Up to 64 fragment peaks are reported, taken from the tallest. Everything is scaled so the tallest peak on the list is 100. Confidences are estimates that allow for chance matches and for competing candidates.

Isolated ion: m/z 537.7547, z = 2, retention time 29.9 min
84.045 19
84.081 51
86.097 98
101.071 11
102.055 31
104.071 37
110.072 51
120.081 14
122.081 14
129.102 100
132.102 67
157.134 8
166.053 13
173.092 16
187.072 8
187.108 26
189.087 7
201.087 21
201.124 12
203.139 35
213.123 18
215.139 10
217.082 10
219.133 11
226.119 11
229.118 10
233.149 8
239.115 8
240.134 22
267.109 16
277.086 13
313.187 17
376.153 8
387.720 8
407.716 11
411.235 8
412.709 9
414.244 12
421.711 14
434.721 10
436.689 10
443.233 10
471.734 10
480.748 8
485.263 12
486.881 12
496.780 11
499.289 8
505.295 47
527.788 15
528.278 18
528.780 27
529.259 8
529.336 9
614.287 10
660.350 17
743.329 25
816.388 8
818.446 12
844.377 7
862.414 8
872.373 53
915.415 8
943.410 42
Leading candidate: AEREQEEAI [strong, 95%]
PTMs: none
Formula: C43H71N13O19
Theoretical neutral mass: 1073.4989 Da
Matched intensity: 36%
Backbone bonds with an ion: 5 of 8
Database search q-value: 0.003
Species: Homo sapiens
Neutral mass: 1073.495 Da
Residues whose order the peaks leave open: A1-E2, R3-Q5
Fragment ions:
84.045 19 E-H2O immonium
84.081 51 ?
86.097 98 L/I immonium
101.071 11 Q immonium
102.055 31 E immonium
104.071 37 ?
110.072 51 ?
120.081 14 ?
122.081 14 ?
129.102 100 ?
132.102 67 y1
157.134 8 ?
166.053 13 ?
173.092 16 a2
187.072 8 ?
187.108 26 ?
189.087 7 ?
201.087 21 b2
201.124 12 ?
203.139 35 y2
213.123 18 ?
215.139 10 ?
217.082 10 ?
219.133 11 ?
226.119 11 ?
229.118 10 ?
233.149 8 ?
239.115 8 ?
240.134 22 ?
267.109 16 ?
277.086 13 ?
313.187 17 ?
376.153 8 ?
387.720 8 ?
407.716 11 ?
411.235 8 ?
412.709 9 ?
414.244 12 ?
421.711 14 ?
434.721 10 ?
436.689 10 b7^2+
443.233 10 ?
471.734 10 ?
480.748 8 ?
485.263 12 ?
486.881 12 ?
496.780 11 ?
499.289 8 ?
505.295 47 ?
527.788 15 ?
528.278 18 ?
528.780 27 ?
529.259 8 ?
529.336 9 ?
614.287 10 b5
660.350 17 ?
743.329 25 b6
816.388 8 ?
818.446 12 ?
844.377 7 a7
862.414 8 ?
872.373 53 b7
915.415 8 a8
943.410 42 b8

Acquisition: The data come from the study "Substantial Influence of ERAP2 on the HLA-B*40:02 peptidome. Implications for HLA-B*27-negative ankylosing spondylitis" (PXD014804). This one is from Homo sapiens. Conditions of this sample: strain: HMy2.C1R transfected with HLA-B*40:02; material: B lymphoblastoid cells; extract: HLA class I-bound peptides (W6/32 immunoaffinity, acid elution). Peptides analyzed as is, no protease digest. Instrument = Q Exactive; fragmentation = HCD.